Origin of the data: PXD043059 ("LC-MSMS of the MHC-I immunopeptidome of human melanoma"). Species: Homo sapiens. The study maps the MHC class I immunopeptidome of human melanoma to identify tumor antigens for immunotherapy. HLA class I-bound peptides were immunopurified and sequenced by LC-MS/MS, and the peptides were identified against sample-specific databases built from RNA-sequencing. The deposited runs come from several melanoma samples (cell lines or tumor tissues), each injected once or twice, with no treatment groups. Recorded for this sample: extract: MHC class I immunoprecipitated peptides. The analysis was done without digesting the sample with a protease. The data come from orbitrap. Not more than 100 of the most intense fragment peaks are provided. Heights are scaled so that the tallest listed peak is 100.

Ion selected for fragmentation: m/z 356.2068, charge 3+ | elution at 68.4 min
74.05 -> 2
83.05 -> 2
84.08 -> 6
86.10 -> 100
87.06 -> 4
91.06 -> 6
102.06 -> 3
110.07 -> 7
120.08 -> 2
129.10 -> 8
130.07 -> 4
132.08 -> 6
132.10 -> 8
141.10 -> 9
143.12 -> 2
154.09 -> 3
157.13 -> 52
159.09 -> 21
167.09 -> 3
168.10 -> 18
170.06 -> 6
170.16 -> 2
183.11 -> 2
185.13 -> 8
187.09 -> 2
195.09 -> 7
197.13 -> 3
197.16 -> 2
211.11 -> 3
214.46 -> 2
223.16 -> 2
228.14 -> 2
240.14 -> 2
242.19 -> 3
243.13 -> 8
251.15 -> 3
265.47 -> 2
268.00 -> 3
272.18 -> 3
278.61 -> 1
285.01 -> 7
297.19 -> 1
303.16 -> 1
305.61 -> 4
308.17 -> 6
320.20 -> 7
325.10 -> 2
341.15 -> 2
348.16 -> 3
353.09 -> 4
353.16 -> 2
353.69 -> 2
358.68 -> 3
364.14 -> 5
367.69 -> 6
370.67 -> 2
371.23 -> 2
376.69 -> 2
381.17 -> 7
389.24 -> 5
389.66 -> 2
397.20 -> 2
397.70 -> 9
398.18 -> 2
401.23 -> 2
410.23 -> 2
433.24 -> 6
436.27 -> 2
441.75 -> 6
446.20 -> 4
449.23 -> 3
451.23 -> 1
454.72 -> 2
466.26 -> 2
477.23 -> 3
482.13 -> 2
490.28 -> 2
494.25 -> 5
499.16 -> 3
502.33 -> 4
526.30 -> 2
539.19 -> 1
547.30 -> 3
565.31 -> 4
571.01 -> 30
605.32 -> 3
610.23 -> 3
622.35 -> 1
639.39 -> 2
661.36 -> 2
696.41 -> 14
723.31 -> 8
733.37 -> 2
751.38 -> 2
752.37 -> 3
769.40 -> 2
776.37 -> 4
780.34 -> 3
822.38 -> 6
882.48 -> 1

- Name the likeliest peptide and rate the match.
  1. ALWGHLKEL (near certain)

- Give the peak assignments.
  imm(L/I) 86.10; a2 157.13; imm(W) 159.09; y6 696.41; y2-H2O 243.13; y1 132.10; b2 185.13; int(WGH) 381.17; imm(H) 110.07; y5(2+) 320.20; int(GH) 195.09; int(GHL) 308.17; y7(2+) 441.75; imm(K-NH3) 84.08; int(LWGH) 494.25; y3 389.24; y4 502.33; int(LK) 242.19; int(HL) 251.15; int(GH-CO) 167.09; imm(E) 102.06; int(GHLK) 436.27; y3-H2O 371.23; y5 639.39; int(HL-CO) 223.16; y7 882.48; y5-NH3 622.35